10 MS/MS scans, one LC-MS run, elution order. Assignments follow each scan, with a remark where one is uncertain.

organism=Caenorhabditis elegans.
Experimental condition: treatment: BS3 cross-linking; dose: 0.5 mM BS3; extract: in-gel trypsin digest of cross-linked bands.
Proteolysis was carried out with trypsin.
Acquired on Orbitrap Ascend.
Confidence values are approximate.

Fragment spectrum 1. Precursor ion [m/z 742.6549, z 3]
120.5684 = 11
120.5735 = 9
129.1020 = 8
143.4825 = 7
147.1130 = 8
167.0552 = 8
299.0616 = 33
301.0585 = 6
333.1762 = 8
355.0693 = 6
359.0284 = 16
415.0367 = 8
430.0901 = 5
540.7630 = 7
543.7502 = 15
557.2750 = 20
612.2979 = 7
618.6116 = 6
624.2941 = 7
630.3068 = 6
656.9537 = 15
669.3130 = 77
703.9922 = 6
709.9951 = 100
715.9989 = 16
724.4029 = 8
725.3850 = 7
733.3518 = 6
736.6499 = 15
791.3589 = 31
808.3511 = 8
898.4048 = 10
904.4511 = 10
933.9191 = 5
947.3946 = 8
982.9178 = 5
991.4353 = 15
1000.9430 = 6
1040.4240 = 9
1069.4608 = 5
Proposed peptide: AADDRNETGRPAT(+79.97)PTMEADK, probability 90%
Molecular formula: C85H141N28O38PS
Calculated monoisotopic mass: 2224.9420 Da
Precursor error: +0.4 ppm
Intensity explained: 61%
Protein: Condensin complex subunit dpy-26 (dpy-26, G5EGE9)
Position in protein: 1048-1067
Fragment annotation: y1 147.1130; y3 333.1762; y7 791.3589; y17+++ 656.9537; b10++ 543.7502; b17++ 947.3946; b18++ 982.9178; b19++ 1040.4240; y1-H2O 129.1020; b10-NH3 1069.4608; b13-H3PO4++ 669.3130; b15-H2O++ 808.3511; b17-H3PO4++ 898.4048; b18-H3PO4++ 933.9191; b19-H3PO4++ 991.4353; p-H3PO4+++ 709.9951; p-H2O+++ 736.6499

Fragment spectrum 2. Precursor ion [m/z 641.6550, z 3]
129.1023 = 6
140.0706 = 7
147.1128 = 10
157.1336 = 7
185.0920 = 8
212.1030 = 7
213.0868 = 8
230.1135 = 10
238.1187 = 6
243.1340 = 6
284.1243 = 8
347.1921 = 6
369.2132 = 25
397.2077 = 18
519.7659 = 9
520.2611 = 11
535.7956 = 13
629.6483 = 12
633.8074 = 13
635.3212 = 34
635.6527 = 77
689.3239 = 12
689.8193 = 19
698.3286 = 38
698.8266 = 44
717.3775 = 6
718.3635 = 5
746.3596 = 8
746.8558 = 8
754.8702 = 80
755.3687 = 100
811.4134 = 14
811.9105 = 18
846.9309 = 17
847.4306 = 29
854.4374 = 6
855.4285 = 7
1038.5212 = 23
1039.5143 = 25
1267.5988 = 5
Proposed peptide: QTAIIENNPSHLEQAEK picked at isotope +1, probability 65%; or Q(+0.98)TAIIENNPSHLEQAEK, probability 20%
The 1 Da shift has two readings: isotope or deamidation.
Protein: Chromosome condensation protein dpy-27 (dpy-27, P48996)
Position in protein: 935-951
Fragment annotation, taking the likeliest candidate: y1 147.1128; y3 347.1921; y6 717.3775; y7 854.4374; y9 1038.5212; y9++ 519.7659; y11++ 633.8074; y12++ 698.3286; y13++ 754.8702; y14++ 811.4134; y15++ 846.9309; b2 230.1135; y1-H2O 129.1023; y12-H2O++ 689.3239; y12-NH3++ 689.8193; y13-NH3++ 746.3596; b2-H2O 212.1030; b2-NH3 213.0868; b3-NH3 284.1243; b4-NH3 397.2077; p-H2O+++ 635.3212; p-NH3+++ 635.6527; internal PS 185.0920; internal IE 243.1340; y12++ 13C 698.8266; y13-NH3++ 13C 746.8558; y13++ 13C 755.3687; y14++ 13C 811.9105; y15++ 13C 847.4306

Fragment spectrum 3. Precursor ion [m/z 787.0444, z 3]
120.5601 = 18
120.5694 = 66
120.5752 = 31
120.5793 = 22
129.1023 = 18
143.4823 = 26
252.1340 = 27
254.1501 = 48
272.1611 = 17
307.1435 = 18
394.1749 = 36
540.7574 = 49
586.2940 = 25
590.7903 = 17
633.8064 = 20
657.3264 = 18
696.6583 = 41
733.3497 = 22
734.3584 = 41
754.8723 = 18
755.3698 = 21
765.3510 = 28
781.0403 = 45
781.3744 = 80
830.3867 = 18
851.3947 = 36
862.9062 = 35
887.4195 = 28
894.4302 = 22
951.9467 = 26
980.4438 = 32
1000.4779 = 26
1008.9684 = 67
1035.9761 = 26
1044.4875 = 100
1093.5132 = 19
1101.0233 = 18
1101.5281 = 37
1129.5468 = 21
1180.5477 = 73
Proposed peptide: GTIANDKGEH(+57.02)VSIESEIQSC(+57.02)K, probability 50%; or GTIANDKGE(+57.02)HVSIESEIQSC(+57.02)K, probability 20%
The doubt is over which residue is modified.
Fragment annotation, taking the likeliest candidate: y2 307.1435; y3 394.1749; y7 851.3947; y8 980.4438; y9 1093.5132; y10 1180.5477; y14++ 830.3867; y15++ 894.4302; y16++ 951.9467; y17++ 1008.9684; y18++ 1044.4875; y18+++ 696.6583; y19++ 1101.0233; y19+++ 734.3584; b3 272.1611; b10++ 540.7574; b12++ 633.8064; b14++ 754.8723; b16++ 862.9062; y1-H2O 129.1023; y18-NH3++ 1035.9761; b3-H2O 254.1501; p-H2O+++ 781.0403; p-NH3+++ 781.3744; b14++ 13C 755.3698; y19++ 13C 1101.5281

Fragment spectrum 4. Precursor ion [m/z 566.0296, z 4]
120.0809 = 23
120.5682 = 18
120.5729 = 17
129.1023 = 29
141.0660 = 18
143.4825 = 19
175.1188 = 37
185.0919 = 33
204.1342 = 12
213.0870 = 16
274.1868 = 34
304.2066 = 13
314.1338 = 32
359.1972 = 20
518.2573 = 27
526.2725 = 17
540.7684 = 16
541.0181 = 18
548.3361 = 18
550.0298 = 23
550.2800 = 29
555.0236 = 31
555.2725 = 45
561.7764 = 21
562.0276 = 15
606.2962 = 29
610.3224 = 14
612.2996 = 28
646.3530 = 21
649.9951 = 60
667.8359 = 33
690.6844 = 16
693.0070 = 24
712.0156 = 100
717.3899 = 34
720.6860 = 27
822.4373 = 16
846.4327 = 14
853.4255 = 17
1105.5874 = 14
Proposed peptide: (+26.02)-TGELEENKDIM(+15.99)LEAKDEVR, probability 80%
Fragment annotation: y1 175.1188; y2 274.1868; y4 518.2573; y5 646.3530; y6 717.3899; y6++ 359.1972; y7 846.4327; y10++ 610.3224; y11++ 667.8359; y13+++ 526.2725; y14++ 853.4255; y15+++ 612.2996; y16+++ 649.9951; y17+++ 693.0070; y18+++ 712.0156; b2 185.0919; b3 314.1338; p-CH4SO++++ 550.0298; p-NH3++++ 561.7764; p-CH4SO++++ 13C 550.2800; p-NH3++++ 13C 562.0276

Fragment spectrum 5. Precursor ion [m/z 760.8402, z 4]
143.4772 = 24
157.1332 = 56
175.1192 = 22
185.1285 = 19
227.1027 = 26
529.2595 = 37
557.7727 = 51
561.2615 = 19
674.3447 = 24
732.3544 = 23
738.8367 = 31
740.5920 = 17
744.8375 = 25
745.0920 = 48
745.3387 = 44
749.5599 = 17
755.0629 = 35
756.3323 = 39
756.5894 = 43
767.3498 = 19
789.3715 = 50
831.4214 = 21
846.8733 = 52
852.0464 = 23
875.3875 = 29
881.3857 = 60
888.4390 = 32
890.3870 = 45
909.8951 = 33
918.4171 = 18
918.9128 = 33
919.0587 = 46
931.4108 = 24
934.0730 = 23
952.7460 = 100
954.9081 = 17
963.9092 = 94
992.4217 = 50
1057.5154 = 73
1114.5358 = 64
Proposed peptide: no confident match

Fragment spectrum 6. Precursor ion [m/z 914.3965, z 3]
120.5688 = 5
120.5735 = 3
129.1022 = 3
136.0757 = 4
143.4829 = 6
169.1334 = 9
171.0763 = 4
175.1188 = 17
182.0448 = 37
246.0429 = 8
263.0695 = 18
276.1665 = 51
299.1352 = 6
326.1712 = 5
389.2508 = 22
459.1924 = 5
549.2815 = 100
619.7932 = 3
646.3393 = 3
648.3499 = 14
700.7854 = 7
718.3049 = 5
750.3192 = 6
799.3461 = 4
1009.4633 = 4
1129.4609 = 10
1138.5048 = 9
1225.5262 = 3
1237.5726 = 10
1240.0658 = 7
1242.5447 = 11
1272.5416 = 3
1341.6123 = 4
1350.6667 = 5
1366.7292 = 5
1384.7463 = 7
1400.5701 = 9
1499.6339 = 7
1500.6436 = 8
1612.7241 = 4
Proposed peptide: DM(+15.99)PVENYDKYEVLTDNC(+47.98)VC(+57.02)ITR, probability 90%
Molecular formula: C113H177N29O44S3
Calculated monoisotopic mass: 2740.1666 Da
Precursor error: +0.4 ppm
Intensity explained: 71%
Protein: Chromosome condensation protein dpy-27 (dpy-27, P48996)
Position in protein: 175-196
Fragment annotation: y1 175.1188; y2 276.1665; y3 389.2508; y4 549.2815; y5 648.3499; y6 799.3461; y9 1129.4609; y10 1242.5447; y11 1341.6123; y20++ 1240.0658; b2 263.0695; b4 459.1924; b11 1400.5701; b11++ 700.7854; b12 1499.6339; b12++ 750.3192; b13 1612.7241; y10-NH3 1225.5262; internal PVE 326.1712; internal PVENYD 718.3049; Y immonium 136.0757; b12 13C 1500.6436

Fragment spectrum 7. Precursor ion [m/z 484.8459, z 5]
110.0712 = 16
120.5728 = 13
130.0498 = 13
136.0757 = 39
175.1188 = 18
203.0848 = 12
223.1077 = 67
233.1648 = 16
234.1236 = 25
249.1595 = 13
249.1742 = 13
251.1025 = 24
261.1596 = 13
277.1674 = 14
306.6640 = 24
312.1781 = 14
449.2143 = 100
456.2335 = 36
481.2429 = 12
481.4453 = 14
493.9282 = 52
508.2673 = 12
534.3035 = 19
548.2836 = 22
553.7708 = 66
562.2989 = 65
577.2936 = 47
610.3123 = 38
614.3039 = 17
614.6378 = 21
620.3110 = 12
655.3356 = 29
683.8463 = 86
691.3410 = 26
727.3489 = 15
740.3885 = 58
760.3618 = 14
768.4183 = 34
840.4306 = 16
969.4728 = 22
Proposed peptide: (+26.02)-IHGDLESYIFLHELDGDKHR, probability 80%
Fragment annotation: y1 175.1188; y2 312.1781; y5++ 306.6640; y6 727.3489; y7 840.4306; y8 969.4728; y9++ 553.7708; y10++ 610.3123; y11++ 683.8463; y11+++ 456.2335; y12++ 740.3885; y12+++ 493.9282; y13+++ 548.2836; y14+++ 577.2936; y15+++ 620.3110; b2 277.1674; b4 449.2143; b5 562.2989; b6 691.3410; b7-H2O 760.3618; a2 249.1742; a5 534.3035; p-H2O^5 481.2429; p-NH3^5 481.4453; internal SY-CO 223.1077; internal IF-CO 233.1648; internal SY 251.1025; internal IF 261.1596; H immonium 110.0712; Y immonium 136.0757

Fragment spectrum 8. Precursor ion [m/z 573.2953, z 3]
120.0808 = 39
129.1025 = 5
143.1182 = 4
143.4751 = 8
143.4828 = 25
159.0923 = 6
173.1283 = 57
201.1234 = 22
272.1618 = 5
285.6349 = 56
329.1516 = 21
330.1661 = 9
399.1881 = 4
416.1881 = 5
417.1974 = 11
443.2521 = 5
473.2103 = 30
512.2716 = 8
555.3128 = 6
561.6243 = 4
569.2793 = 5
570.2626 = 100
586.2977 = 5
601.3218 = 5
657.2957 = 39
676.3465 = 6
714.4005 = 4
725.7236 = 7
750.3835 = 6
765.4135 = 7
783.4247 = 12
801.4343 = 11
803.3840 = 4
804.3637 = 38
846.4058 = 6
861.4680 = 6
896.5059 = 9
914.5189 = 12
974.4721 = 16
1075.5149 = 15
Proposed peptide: SITDILTGLFSPGSGN(-17.03)R, probability 70%
Fragment annotation: y4 416.1881; y5 473.2103; y6 570.2626; y6++ 285.6349; y7 657.2957; y8 804.3637; y10 974.4721; y11 1075.5149; b2 201.1234; b4 417.1974; b8 801.4343; b9 914.5189; y15-H2O++ 750.3835; b4-H2O 399.1881; b5-H2O 512.2716; b8-H2O 783.4247; b9-H2O 896.5059; a2 173.1283; internal LTG 272.1618; internal ITD 330.1661; internal ITDI 443.2521; F immonium 120.0808

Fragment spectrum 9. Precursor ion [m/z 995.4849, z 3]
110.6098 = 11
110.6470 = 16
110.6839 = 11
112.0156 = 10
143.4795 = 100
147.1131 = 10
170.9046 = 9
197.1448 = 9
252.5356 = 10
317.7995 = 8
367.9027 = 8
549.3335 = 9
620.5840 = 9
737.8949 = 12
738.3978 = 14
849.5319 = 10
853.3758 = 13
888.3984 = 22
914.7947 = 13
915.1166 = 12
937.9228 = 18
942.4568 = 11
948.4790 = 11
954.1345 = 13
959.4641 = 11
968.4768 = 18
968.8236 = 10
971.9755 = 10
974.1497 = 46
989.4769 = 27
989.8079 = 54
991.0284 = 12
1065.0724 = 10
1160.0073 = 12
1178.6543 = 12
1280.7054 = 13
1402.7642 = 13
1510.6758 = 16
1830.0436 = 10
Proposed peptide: NESGEDHSVDVELVH(+57.02)AVSM(+15.99)FVILTQR, probability 40%
Fragment annotation: y11 1280.7054; y12++ 737.8949; y18++ 1065.0724; b14 1510.6758; b16++ 888.3984; b17++ 937.9228; p-CH4SO+++ 974.1497; p-H2O+++ 989.4769; p-NH3+++ 989.8079; y12++ 13C 738.3978

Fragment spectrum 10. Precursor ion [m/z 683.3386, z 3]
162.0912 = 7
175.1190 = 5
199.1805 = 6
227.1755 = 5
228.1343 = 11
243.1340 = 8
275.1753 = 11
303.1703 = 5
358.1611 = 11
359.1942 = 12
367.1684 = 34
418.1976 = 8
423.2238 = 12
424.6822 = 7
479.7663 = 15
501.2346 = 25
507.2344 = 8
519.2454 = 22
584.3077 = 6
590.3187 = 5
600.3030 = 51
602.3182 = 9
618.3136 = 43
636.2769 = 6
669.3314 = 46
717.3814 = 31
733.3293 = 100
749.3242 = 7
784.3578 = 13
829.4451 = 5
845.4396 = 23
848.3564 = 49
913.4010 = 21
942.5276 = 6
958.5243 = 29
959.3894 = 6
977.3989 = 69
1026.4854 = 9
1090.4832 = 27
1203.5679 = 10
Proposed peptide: (+42.01)-FLDTVVQLLEDPENM(+15.99)AR, probability 80%
Fragment annotation: y1 175.1190; y4 507.2344; y5 636.2769; y6 733.3293; y6++ 367.1684; y7 848.3564; y7++ 424.6822; y8 977.3989; y9 1090.4832; y10 1203.5679; b2 303.1703; b3 418.1976; b4 519.2454; b5 618.3136; b6 717.3814; b7 845.4396; b8 958.5243; y6-CH4SO 669.3314; y6-H2O++ 358.1611; y7-CH4SO 784.3578; y8-CH4SO 913.4010; y8-H2O 959.3894; y9-CH4SO 1026.4854; b4-H2O 501.2346; b5-H2O 600.3030; a1 162.0912; a2 275.1753; a5 590.3187; internal LL-CO 199.1805; internal LL 227.1755; internal VQ 228.1343; internal LE 243.1340